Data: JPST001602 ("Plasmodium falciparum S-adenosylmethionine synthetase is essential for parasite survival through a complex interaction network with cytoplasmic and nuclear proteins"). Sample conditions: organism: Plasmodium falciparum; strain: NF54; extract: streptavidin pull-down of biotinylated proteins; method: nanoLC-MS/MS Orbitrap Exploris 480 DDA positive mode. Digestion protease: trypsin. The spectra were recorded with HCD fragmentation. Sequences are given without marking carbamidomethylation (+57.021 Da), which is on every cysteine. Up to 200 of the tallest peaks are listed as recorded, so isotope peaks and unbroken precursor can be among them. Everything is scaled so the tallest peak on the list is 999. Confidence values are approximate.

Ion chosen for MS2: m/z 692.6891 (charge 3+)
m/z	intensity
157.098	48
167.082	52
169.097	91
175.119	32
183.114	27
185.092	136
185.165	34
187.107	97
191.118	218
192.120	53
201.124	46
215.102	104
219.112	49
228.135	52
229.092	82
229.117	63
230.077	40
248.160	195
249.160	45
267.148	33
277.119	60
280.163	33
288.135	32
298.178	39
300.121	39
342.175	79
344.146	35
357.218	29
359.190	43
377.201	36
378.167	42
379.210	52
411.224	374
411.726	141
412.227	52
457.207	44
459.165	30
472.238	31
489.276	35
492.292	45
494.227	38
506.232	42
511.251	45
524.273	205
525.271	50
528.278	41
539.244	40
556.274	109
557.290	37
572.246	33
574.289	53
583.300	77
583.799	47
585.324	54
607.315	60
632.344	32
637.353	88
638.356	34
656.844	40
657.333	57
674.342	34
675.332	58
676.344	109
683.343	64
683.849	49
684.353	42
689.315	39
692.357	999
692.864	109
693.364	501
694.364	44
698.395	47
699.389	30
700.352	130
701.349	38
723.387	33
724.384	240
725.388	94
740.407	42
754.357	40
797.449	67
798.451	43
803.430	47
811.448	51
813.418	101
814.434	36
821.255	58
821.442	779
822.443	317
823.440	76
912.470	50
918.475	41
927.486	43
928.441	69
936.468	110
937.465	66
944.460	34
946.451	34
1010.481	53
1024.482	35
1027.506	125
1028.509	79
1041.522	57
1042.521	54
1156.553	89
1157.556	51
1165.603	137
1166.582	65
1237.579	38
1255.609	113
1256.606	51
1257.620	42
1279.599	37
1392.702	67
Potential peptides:
1) VDNNLKIDDLDPSIFETK (0.99)
Elemental formula: C91H146N22O33
Precursor mass error: +1.5 ppm
Bond coverage: 13 of 17
Precursor neutral mass: 2075.045 Da
Marked peaks:
157.098 int(PS-CO)
167.082 int(PS-H2O)
183.114 int(SI-H2O)
185.092 int(PS)
187.107 a2
201.124 int(SI)
215.102 b2
228.135 int(NL)
229.092 int(NN)
229.117 int(ID)
230.077 int(DN)
248.160 y2
277.119 int(FE)
280.163 int(PSI-H2O)
298.178 int(PSI)
300.121 int(DPS)
342.175 int(NNL)
344.146 int(IDD)
359.190 y3-H2O
377.201 y3
378.167 int(FET)
411.224 y7++
411.726 y7++ M+1
412.227 y7++ M+2
457.207 int(DNNL)
472.238 int(KIDD)
524.273 y4
528.278 a5
539.244 b5-NH3
556.274 b5
574.289 y10-NH3++
637.353 y5
638.356 y5 M+1
675.332 int(PSIFET)
724.384 y6
725.388 y6 M+1
797.449 b7
798.451 b7 M+1
803.430 y7-H2O
821.442 y7
822.443 y7 M+1
823.440 y7 M+2
912.470 b8
936.468 y8
937.465 y8 M+1
1010.481 b9-NH3
1027.506 b9
1028.509 b9 M+1
1255.609 b11
1256.606 b11 M+1
1257.620 b11 M+2
1279.599 y11
1392.702 y12